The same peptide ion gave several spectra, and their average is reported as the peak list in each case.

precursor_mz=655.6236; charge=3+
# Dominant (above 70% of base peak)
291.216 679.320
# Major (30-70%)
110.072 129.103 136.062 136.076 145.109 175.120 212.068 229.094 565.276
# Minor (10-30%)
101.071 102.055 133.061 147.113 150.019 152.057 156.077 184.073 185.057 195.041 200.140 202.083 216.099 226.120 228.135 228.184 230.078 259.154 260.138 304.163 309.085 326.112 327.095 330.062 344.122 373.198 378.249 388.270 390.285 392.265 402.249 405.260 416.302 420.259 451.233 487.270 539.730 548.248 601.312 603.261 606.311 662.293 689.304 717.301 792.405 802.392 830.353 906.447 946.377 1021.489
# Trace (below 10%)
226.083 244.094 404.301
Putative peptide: [iTRAQ4plex]-NNDNNNDNNINNFER
Estimated probability: 99%
Elemental formula: C74[13C]3H117N28[15N]O32 | Monoisotopic mass: 1963.8490 Da | Bonds covered: 10 of 14 | Stretches of unproven order: D3-N6, D7-N8
Ions assigned:
102.055	E immonium
145.109	intact tag
175.120	y1
226.120	y3++
259.154	b1
304.163	y2
344.122	int NDN
373.198	b2
451.233	y3
548.248	y4-NH3
565.276	y4
662.293	y5-NH3
679.320	y5
792.405	y6
830.353	b6
906.447	y7

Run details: Sample: Plasmodium falciparum. Acquired with HCD fragmentation.